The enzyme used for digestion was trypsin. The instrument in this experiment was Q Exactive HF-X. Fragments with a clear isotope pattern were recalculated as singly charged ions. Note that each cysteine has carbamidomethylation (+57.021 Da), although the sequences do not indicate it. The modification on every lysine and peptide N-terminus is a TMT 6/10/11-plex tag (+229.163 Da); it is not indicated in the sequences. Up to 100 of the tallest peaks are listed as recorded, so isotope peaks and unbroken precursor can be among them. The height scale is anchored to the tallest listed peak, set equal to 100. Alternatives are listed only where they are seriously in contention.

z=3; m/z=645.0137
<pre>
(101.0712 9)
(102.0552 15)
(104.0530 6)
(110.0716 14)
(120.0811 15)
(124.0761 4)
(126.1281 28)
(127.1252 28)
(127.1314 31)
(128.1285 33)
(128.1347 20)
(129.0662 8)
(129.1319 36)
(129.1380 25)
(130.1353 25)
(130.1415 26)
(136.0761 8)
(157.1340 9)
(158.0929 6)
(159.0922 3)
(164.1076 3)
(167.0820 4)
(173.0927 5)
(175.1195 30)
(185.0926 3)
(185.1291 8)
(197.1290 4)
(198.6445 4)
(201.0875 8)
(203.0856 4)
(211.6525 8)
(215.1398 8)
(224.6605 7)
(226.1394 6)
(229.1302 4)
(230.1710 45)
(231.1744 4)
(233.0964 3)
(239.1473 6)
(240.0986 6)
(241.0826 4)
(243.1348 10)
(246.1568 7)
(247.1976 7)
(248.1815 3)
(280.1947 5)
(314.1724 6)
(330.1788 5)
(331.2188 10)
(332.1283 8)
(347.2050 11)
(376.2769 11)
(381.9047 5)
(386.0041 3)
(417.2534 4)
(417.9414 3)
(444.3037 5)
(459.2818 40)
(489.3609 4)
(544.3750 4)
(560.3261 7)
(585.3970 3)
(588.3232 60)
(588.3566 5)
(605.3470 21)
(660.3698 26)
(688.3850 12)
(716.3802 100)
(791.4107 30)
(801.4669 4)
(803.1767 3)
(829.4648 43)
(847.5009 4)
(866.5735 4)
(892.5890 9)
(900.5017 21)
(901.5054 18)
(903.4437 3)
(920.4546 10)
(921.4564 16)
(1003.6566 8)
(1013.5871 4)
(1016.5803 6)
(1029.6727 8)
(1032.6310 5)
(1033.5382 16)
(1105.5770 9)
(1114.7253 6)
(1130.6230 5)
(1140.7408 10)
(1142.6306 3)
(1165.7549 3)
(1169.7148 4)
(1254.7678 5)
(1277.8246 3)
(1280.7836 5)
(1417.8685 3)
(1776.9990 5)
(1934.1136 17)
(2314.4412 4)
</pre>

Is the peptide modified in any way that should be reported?
The answer is no.

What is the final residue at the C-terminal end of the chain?
R, arginine.

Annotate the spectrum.
101.0712: immonium Q | 102.0552: immonium E | 104.0530: immonium M | 126.1281: reporter | 127.1252: reporter | 127.1314: reporter | 128.1285: reporter | 128.1347: reporter | 129.1319: reporter | 129.1380: reporter | 130.1353: reporter | 130.1415: reporter | 157.1340: int(LA-28) | 158.0929: y1-17 | 173.0927: int(TA) | 175.1195: y1 | 185.1291: int(LA) | 197.1290: int(LT-18) | 201.0875: int(AE) | 203.0856: int(MA) | 215.1398: int(LT) | 229.1302: y2-17 | 230.1710: whole tag | 231.1744: whole tag isotope | 243.1348: int(LE) | 246.1568: y2 | 314.1724: int(ALE) | 330.1788: y3-17 | 331.2188: b1 | 332.1283: int(EMA) | 347.2050: y3 | 459.2818: b2 | 560.3261: a3 | 588.3232: b3 | 660.3698: y6 | 688.3850: a4 | 716.3802: b4 | 791.4107: y7 | 801.4669: a5 | 829.4648: b5 | 900.5017: b6 | 901.5054: b6 isotope | 920.4546: y8 | 1013.5871: b7 | 1033.5382: y9 | 1142.6306: b8

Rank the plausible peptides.
TQEQLALEMAELTAR - very strong

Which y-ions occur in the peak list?
y1, y2, y3, y6, y7, y8 and y9.